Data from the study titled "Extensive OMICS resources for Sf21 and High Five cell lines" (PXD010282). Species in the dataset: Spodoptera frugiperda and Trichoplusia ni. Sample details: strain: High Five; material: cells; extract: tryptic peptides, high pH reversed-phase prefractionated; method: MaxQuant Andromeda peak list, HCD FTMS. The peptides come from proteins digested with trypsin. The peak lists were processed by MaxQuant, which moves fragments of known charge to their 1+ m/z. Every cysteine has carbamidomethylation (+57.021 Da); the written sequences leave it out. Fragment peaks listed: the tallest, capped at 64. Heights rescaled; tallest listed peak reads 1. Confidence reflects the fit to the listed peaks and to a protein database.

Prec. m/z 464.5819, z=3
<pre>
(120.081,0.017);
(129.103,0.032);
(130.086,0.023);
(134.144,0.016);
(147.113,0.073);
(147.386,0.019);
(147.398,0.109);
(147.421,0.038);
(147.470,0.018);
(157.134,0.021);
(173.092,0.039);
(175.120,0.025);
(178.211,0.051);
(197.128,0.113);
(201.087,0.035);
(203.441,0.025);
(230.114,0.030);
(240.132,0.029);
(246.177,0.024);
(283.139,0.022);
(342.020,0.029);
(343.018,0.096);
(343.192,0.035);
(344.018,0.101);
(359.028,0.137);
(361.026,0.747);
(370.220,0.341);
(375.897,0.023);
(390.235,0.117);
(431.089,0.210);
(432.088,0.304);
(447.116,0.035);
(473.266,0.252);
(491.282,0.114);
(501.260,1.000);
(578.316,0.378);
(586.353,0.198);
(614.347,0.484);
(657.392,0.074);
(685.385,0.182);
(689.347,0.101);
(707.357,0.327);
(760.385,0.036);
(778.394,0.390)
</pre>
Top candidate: RAAAMLAESTGSVK
Posterior probability: 99%
Alternative assignments: nothing close
Modifications: none; Formula: C57H102N18O20S; Theoretical neutral mass: 1390.7238 Da; Error: +0.0 ppm; Cleavages seen: 8 of 13; Protein match: ATP-dependent RNA helicase (LOC113496756, A0A7E5VU63); Protein positions: 468-481; Measured neutral mass: 1390.724 Da; Residues the ladder does not order: R1-A4, G11-V13
Annotated peaks: 501.26 is b5+, 614.35 is b6+, 778.39 is y8+, 578.32 is y6+, 370.22 is b4+, 707.36 is y7+, 473.27 is a5+, 586.35 is a6+, 685.39 is b7+, 390.24 is y4+, 491.28 is y5+, 689.35 is y7-H2O+, 147.11 is y1+, 173.09 is internal AE-CO, 760.39 is y8-H2O+, 343.19 is b7++, 201.09 is internal AE, 129.10 is y1-H2O+, 130.09 is y1-NH3+